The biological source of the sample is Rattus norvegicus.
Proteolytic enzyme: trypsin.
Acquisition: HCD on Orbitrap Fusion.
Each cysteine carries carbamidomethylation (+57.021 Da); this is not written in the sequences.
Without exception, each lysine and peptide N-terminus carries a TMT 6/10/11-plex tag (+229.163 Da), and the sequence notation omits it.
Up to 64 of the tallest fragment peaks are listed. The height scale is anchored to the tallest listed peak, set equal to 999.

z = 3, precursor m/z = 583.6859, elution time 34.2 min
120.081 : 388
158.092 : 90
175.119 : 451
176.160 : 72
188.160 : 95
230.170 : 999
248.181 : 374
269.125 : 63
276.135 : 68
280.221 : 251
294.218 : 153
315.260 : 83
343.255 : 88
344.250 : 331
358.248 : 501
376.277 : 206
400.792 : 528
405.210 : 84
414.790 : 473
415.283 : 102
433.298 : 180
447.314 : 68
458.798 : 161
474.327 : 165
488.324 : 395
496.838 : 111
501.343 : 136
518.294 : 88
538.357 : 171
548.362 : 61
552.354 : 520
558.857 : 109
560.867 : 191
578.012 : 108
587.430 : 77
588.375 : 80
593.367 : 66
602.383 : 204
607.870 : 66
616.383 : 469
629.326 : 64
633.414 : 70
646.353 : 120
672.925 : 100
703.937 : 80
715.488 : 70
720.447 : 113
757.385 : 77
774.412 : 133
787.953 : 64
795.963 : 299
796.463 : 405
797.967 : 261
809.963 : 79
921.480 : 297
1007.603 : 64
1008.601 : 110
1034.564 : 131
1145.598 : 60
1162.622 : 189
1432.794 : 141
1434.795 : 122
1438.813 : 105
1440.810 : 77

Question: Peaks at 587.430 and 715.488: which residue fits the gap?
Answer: The spacing of 128.058 matches glutamine (Q), whose residue mass is 128.059.

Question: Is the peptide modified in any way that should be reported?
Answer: Nope.

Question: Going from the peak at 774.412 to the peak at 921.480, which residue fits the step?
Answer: Subtraction gives 147.068, which matches the residue mass of phenylalanine (F) (147.068).

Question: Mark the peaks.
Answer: {"175.119": "y1 +R", "405.210": "y3 +TE", "518.294": "y4 +L", "646.353": "y5 +Q", "774.412": "y6 +Q", "921.480": "y7 +F", "1034.564": "y8 +I", "1162.622": "y9 +Q", "587.430": "b1 +K", "294.218": "b1(2+)", "715.488": "b2 +Q", "358.248": "b2(2+)", "414.790": "b3(2+) +I", "488.324": "b4(2+) +F", "552.354": "b5(2+) +Q", "616.383": "b6(2+) +Q", "672.925": "b7(2+) +L", "158.092": "y1-NH3", "629.326": "y5-NH3", "757.385": "y6-NH3", "1145.598": "y9-NH3", "607.870": "b6-NH3(2+)", "578.012": "prec-NH3(3+)", "276.135": "internal-FQ", "120.081": "immonium F", "230.170": "whole tag"}

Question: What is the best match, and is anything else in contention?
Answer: KQIFQQLTER (confidence 0.99)

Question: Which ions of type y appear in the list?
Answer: y1, y3, y4, y5, y6, y7, y8 and y9.

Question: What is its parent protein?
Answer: Tectonin beta-propeller repeat-containing protein 1 (Tecpr1, Q3ZBA0), residues 585 to 594.